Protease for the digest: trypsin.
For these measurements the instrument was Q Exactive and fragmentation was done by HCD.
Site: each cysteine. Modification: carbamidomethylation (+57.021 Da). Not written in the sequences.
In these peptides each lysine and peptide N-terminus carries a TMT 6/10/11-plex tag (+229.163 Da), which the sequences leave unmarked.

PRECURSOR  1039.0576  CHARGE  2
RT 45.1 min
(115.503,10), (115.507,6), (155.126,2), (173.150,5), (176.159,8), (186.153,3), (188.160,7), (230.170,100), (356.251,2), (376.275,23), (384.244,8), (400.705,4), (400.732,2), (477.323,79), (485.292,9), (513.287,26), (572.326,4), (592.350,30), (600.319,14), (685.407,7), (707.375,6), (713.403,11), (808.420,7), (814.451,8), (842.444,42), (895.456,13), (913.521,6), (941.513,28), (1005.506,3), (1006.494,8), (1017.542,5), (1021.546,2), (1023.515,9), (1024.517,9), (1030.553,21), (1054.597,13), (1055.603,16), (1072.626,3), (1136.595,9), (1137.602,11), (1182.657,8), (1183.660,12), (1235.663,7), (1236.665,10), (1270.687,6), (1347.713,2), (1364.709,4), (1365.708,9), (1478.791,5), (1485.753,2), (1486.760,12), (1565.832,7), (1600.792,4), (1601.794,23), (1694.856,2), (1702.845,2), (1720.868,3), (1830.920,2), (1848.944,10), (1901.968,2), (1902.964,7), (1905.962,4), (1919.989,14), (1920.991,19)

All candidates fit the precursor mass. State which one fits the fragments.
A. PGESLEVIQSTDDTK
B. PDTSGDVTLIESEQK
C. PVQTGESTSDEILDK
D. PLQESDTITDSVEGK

Pick A, PGESLEVIQSTDDTK.

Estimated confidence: near certain, 99%
Fragment matches:
* 376.275 = y1
* 477.323 = y2
* 592.350 = y3
* 707.375 = y4
* 808.420 = y5
* 895.456 = y6
* 1023.515 = y7
* 1136.595 = y8
* 1235.663 = y9
* 1364.709 = y10
* 384.244 = b2
* 513.287 = b3
* 600.319 = b4
* 713.403 = b5
* 842.444 = b6
* 941.513 = b7
* 1054.597 = b8
* 1182.657 = b9
* 1485.753 = b12
* 1600.792 = b13
* 1005.506 = y7-H2O
* 1006.494 = y7-NH3
* 356.251 = a2
* 485.292 = a3
* 572.326 = a4
* 685.407 = a5
* 814.451 = a6
* 913.521 = a7
* 230.170 = whole tag
* 1024.517 = y7 13C
* 1055.603 = b8 13C
* 1137.602 = y8 13C
* 1236.665 = y9 13C